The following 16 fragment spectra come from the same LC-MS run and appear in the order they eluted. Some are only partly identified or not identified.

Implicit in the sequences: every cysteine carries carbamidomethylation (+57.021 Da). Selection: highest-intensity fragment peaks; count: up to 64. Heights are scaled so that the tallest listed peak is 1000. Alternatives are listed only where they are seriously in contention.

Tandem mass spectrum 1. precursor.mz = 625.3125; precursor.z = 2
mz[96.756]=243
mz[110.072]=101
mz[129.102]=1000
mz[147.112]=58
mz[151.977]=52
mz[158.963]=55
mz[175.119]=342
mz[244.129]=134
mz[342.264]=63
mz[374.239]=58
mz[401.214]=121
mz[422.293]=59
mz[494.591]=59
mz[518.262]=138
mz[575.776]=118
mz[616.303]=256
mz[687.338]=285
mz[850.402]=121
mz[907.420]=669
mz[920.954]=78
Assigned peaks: y1 +R at 175.119 | y3 +PE at 401.214 | y5 +TN at 616.303 | y6 +A at 687.338 | y7 +Y at 850.402 | y8 +G at 907.420 | y9²⁺ +K at 518.262 | y10²⁺ +D at 575.776 | internal DK at 244.129
Proposed peptide: VDKGYATNPER
Confidence in the match: 99%
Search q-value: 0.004; Order not shown by the fragments: T7-N8, P9-E10

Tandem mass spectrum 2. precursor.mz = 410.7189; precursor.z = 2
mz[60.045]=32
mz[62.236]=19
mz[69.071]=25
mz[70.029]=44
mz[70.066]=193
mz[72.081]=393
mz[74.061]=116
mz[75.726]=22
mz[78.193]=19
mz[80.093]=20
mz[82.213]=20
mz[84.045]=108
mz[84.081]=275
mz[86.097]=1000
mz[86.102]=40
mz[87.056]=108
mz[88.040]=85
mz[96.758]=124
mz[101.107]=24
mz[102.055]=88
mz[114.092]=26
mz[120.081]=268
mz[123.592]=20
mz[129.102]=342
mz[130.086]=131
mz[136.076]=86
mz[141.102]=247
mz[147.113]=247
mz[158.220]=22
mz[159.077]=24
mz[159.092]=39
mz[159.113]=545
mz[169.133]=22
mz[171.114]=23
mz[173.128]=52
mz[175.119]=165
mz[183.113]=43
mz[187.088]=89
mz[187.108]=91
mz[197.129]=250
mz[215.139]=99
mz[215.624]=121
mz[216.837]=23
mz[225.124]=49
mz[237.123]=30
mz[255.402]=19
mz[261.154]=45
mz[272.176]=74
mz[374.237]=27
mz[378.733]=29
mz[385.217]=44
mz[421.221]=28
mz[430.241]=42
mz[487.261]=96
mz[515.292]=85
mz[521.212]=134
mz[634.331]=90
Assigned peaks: y1 +R at 175.119 | y4 +PGT at 430.241 | y4²⁺ at 215.624 | y5 +G at 487.261 | y6 +F at 634.331 | b2 +SV at 187.108 | a1 at 60.045 | a2 at 159.113 | P immonium at 70.066 | V immonium at 72.081 | T immonium at 74.061 | F immonium at 120.081
Proposed peptide: SVFGPGTR
Confidence in the match: 60%

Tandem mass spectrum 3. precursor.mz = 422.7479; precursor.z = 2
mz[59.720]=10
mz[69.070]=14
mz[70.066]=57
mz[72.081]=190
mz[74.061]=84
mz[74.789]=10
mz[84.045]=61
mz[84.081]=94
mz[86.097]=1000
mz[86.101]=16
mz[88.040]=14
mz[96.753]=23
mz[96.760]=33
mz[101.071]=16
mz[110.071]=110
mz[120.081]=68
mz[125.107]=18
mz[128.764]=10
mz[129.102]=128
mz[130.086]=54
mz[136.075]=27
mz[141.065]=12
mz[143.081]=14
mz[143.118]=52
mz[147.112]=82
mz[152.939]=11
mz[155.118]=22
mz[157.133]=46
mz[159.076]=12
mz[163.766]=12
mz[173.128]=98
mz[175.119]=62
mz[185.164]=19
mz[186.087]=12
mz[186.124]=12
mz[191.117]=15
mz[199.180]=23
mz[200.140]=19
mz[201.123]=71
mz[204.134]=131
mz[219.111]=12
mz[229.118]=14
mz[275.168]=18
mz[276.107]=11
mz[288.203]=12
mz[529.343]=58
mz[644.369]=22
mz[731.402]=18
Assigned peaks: y1 +R at 175.119 | y2 +I at 288.203 | y4 +LQ at 529.343 | y5 +D at 644.369 | y6 +S at 731.402 | b2 +LS at 201.123 | a2 at 173.128 | internal DL at 229.118 | Q-NH3 immonium at 84.045 | L/I immonium at 86.097 | D immonium at 88.040 | Q immonium at 101.071
Proposed peptide: LSDLQIR
Confidence in the match: 65%

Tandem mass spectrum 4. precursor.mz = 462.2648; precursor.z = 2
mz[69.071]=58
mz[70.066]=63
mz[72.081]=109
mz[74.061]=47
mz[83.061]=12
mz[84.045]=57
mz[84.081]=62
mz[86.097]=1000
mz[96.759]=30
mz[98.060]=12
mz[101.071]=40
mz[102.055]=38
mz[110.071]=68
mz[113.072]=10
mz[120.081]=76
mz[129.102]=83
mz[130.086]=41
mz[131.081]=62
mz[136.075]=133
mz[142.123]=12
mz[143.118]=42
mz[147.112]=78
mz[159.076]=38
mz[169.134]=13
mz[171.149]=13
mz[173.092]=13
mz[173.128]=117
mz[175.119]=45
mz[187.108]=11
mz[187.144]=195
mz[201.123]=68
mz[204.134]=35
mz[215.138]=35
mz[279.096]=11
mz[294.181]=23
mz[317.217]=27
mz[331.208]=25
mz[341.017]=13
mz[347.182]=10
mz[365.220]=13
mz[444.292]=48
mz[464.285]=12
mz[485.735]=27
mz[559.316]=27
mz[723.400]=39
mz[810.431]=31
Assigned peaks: y1 +K at 147.112 | y2 +F at 294.181 | y3 +A at 365.220 | y7 at 723.400 | y8 +S at 810.431 | b2 +IS at 201.123 | b6 at 559.316 | y1-H2O at 129.102 | y1-NH3 at 130.086 | a2 at 173.128 | internal GT-CO at 131.081 | internal GT at 159.076 | T immonium at 74.061 | K-NH3 immonium at 84.081 | L/I immonium at 86.097 | F immonium at 120.081
Proposed peptide: ISGTSIAFK
Confidence in the match: 60%

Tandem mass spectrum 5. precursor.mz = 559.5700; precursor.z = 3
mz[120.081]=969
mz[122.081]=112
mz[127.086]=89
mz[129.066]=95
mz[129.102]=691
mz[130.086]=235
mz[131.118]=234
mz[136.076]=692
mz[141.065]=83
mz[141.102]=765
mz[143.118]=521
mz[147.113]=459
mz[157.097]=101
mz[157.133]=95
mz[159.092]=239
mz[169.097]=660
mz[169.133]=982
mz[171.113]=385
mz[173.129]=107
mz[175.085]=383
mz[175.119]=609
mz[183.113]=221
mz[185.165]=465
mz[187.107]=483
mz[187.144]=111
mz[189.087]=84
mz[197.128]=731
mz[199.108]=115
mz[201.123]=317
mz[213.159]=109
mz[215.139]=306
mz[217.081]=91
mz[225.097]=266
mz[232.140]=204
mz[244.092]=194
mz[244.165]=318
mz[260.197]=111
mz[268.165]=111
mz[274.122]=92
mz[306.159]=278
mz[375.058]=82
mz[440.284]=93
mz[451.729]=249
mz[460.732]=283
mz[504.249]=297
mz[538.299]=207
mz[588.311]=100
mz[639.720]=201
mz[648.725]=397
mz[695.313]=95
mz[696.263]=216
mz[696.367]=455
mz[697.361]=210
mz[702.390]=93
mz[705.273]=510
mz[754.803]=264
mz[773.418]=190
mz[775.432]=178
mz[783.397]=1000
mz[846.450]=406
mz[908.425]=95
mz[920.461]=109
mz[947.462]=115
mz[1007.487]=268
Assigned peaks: none
Proposed peptide: unknown

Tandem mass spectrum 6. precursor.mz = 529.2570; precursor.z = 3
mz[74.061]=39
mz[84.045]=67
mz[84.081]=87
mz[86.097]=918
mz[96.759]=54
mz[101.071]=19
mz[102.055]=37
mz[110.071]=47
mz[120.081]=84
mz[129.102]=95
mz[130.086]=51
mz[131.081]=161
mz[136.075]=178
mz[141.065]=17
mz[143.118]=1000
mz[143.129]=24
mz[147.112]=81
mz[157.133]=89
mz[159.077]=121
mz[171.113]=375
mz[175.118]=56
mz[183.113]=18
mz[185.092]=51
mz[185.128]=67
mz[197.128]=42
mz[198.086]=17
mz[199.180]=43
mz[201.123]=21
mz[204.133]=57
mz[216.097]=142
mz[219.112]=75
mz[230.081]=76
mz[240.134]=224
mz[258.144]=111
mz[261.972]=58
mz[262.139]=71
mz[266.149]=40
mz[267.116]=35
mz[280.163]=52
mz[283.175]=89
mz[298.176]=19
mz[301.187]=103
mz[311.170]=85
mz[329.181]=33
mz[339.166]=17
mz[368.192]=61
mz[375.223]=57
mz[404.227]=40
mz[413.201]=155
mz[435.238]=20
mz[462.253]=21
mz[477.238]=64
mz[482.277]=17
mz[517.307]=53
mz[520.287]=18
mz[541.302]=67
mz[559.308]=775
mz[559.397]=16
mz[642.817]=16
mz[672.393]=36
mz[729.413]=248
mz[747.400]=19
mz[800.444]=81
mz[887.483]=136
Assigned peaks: none
Proposed peptide: unknown
Several fragments fit a peptide of similar m/z: GLSAGIPSLDK/2 at m/z 529.30, with y1 at 147.112 | b2 at 171.113 | b3 at 258.144 | y2 at 262.139 | b4 at 329.181 | y3 at 375.223 | y4 at 462.253 | y5 at 559.308 | y6 at 672.393 | y7 at 729.413 | y9 at 887.483

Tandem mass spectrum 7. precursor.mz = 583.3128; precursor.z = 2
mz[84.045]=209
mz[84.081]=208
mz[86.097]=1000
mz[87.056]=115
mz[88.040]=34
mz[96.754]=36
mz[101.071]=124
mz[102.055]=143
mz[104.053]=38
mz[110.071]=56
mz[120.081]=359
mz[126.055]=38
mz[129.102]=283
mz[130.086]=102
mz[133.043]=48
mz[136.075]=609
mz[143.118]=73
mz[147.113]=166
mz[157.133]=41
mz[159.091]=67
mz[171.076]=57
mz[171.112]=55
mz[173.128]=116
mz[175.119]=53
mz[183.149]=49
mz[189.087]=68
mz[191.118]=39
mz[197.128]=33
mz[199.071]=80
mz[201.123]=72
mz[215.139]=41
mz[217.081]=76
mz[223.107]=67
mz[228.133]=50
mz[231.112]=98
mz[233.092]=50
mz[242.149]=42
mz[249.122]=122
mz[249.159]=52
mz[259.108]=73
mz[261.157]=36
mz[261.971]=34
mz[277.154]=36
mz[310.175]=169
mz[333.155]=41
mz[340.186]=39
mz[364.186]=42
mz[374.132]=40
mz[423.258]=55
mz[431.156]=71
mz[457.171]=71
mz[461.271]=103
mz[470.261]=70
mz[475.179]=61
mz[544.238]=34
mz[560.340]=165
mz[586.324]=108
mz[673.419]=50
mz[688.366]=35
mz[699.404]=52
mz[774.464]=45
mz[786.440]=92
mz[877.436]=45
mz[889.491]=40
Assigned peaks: y1 +K at 147.113 | y4 +SNI at 461.271 | y5 +V at 560.340 | y6 +I at 673.419 | y7 +T at 774.464 | y8 +D at 889.491 | y1-H2O at 129.102 | y1-NH3 at 130.086 | b2-H2O at 259.108 | b3-H2O at 374.132 | b4-H2O at 475.179 | a1 at 102.055 | a2 at 249.122 | E-H2O immonium at 84.045 | K-NH3 immonium at 84.081 | L/I immonium at 86.097 | N immonium at 87.056 | D immonium at 88.040 | F immonium at 120.081
Proposed peptide: EFDTIVSNIK
Confidence in the match: 90%
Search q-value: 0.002; Order not shown by the fragments: E1-F2, S7-I9

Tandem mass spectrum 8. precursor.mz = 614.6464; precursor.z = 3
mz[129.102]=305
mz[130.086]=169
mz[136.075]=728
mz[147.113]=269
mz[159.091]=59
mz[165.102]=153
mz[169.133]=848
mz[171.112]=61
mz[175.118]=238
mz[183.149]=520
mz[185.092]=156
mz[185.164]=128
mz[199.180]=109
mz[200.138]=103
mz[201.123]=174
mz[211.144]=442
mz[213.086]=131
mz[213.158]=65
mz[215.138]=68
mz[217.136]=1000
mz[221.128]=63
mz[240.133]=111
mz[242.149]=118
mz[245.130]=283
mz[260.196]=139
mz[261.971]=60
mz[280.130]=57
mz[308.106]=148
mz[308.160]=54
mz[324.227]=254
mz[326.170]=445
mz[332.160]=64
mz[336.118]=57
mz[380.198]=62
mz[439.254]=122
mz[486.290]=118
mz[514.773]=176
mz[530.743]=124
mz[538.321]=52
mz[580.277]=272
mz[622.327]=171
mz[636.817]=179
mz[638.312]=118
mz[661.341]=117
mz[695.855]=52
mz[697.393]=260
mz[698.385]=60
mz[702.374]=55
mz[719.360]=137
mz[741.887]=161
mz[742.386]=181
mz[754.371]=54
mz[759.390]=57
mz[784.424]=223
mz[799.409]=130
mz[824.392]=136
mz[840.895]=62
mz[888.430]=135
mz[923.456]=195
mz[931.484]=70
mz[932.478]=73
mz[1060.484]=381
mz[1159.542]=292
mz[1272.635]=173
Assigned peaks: none
Proposed peptide: no peptide assigned

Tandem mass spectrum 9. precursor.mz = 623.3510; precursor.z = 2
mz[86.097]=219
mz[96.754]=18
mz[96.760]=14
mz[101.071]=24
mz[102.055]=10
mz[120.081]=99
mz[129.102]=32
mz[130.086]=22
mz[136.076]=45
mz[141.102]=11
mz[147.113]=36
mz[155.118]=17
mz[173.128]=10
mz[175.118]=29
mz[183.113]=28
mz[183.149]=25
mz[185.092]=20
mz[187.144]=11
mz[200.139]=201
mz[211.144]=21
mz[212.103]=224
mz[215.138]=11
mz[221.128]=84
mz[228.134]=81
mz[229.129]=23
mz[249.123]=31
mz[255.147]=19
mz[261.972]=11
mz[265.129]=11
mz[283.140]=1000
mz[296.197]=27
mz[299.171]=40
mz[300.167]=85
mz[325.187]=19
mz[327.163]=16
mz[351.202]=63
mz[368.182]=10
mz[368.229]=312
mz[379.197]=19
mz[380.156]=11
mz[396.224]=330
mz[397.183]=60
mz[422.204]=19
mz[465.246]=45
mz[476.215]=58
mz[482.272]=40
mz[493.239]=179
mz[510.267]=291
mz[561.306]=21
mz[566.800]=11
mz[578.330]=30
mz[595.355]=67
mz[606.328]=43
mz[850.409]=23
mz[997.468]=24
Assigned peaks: none
Proposed peptide: unknown

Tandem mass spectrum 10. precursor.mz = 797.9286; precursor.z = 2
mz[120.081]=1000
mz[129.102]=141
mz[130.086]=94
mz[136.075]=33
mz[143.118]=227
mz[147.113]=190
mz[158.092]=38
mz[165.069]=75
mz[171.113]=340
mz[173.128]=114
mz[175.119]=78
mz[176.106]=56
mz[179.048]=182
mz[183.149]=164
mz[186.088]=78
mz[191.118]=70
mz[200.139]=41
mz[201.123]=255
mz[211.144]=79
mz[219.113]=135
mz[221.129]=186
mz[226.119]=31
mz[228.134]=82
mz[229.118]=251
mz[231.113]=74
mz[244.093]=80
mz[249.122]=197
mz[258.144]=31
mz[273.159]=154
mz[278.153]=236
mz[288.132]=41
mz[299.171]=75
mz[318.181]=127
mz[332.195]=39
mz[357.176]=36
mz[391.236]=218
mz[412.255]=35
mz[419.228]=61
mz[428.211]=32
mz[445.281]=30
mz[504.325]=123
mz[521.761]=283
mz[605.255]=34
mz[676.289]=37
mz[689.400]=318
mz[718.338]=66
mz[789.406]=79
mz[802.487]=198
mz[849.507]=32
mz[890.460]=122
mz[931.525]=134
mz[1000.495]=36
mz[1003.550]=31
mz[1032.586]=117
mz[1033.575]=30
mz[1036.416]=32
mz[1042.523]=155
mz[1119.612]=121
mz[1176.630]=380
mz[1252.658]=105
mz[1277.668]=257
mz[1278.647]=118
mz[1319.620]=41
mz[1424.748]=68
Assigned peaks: none
Proposed peptide: unassigned

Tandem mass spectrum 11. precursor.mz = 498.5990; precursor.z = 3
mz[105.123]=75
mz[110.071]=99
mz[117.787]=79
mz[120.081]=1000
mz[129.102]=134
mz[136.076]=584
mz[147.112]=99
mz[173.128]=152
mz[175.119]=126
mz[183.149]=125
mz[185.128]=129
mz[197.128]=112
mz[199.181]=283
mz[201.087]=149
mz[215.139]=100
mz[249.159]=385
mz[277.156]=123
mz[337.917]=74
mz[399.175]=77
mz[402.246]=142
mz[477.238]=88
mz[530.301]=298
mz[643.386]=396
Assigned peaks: none
Proposed peptide: none found

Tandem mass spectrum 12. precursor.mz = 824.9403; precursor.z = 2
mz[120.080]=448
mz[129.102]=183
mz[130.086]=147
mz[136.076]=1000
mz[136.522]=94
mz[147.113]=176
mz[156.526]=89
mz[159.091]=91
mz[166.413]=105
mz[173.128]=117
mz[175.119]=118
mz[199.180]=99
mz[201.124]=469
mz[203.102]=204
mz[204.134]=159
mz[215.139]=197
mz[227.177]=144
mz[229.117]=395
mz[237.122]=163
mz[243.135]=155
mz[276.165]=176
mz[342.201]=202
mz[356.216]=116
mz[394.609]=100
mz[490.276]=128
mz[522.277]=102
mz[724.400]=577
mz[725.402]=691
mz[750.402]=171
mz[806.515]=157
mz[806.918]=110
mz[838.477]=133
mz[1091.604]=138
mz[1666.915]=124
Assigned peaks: none
Proposed peptide: no confident match

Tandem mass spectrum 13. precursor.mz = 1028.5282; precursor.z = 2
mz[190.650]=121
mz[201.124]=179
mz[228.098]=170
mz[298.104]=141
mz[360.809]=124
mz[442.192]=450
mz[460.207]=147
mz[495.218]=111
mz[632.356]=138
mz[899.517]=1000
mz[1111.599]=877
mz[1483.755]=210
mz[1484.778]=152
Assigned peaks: y6 at 632.356 | y9 +PGI at 899.517 | y11 +PD at 1111.599 | y15 at 1483.755 | b5 at 460.207 | b3-H2O at 228.098 | b5-H2O at 442.192
Proposed peptide: SASVDLGSDIPDPGIVLDGTK
Confidence in the match: 90%
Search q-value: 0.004; Order not shown by the fragments: S1-D5, G7-I10, P11-D12, P13-I15, V16-K21

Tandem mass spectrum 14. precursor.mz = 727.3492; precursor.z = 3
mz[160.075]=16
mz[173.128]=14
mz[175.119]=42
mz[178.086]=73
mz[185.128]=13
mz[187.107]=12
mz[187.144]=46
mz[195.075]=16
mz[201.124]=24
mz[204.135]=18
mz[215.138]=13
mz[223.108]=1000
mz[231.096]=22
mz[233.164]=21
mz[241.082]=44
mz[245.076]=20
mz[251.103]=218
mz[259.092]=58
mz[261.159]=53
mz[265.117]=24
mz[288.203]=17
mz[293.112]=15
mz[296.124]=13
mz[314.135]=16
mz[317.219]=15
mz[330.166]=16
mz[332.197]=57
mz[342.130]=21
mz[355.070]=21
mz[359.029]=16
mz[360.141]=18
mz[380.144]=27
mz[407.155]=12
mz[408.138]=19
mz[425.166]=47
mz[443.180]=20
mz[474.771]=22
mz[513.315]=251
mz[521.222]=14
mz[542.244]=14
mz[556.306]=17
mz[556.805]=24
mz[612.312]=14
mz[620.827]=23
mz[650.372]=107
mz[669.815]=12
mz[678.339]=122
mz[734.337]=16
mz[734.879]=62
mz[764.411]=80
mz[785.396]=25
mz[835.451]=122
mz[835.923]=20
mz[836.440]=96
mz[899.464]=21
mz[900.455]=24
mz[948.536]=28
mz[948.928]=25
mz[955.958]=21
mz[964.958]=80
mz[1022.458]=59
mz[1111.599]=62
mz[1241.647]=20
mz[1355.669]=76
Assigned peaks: none
Proposed peptide: none found

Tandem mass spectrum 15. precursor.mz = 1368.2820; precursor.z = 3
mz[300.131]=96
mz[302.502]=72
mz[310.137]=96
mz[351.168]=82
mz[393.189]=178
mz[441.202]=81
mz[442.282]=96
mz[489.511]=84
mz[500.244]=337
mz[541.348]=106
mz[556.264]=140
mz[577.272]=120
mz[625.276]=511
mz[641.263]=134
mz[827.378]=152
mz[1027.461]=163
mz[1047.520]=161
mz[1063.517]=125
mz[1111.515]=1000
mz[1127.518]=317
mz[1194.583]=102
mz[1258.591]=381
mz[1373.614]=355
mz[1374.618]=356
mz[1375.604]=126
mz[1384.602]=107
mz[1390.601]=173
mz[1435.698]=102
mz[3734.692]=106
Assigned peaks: none
Proposed peptide: no confident match

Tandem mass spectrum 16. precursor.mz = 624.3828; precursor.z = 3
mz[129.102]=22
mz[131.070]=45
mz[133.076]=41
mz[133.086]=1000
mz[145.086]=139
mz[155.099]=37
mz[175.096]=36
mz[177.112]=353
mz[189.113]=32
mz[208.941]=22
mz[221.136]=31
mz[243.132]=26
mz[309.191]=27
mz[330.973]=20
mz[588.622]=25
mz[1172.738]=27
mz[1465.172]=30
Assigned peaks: none
Proposed peptide: unassigned

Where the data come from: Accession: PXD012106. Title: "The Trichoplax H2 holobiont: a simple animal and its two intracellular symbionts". The material is from Trichoplax sp. H2. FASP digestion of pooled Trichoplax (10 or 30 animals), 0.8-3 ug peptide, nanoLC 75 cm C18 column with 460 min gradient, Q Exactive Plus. Conditions of this sample: material: whole animals. Proteolytic enzyme: trypsin. Precursor fragmentation: HCD.